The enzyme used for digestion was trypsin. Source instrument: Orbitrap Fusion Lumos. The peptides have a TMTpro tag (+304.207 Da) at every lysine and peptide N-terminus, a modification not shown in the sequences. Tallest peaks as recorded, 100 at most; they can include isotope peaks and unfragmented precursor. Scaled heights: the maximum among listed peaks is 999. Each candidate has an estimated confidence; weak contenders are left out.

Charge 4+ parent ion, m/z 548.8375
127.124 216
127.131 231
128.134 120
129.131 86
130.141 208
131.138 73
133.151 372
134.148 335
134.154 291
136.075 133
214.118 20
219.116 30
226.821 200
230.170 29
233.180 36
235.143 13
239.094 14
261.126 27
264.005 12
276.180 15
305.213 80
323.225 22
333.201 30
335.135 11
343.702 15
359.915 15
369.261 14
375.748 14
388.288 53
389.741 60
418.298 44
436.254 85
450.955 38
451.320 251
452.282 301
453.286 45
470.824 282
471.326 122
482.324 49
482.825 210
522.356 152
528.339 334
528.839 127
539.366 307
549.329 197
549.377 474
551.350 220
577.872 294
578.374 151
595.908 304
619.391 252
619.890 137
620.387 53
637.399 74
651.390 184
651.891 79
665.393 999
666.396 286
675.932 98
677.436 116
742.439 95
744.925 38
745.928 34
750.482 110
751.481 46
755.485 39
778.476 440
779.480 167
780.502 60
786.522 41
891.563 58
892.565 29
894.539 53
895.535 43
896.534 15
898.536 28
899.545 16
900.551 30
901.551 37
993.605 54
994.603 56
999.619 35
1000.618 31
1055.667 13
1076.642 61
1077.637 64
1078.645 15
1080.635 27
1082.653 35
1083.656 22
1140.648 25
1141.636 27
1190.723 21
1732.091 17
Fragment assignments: y1 451.320, y3++ 470.824, y4 1055.667, y4++ 528.339, y5++ 577.872, y6++ 651.390, b1 452.282, b2 551.350, b3 665.393, b4 778.476, b5 891.563, y6-CH4SO++ 619.391, a3 637.399, a4 750.482, int. VN 214.118, int. LM[Oxidation] 261.126, intact tag 305.213, reporter 127.124, reporter 127.131, reporter 128.134, reporter 129.131, reporter 130.141, reporter 131.138, reporter 133.151, reporter 134.148, reporter 134.154, b1 isotope 453.286, y3++ isotope 471.326, y4++ isotope 528.839, y5++ isotope 578.374, y6-CH4SO++ isotope 619.890, y6-CH4SO++ 2nd isotope 620.387, y6++ isotope 651.891, b3 isotope 666.396, a4 isotope 751.481, b4 isotope 779.480, b5 isotope 892.565
ID: FVNILM[Oxidation]VDGKK [almost certain]
Chemical formula: C82[13C]21H173N17[15N]6O25S | Theoretical neutral mass: 2191.3220 Da | Precursor error: -0.5 ppm | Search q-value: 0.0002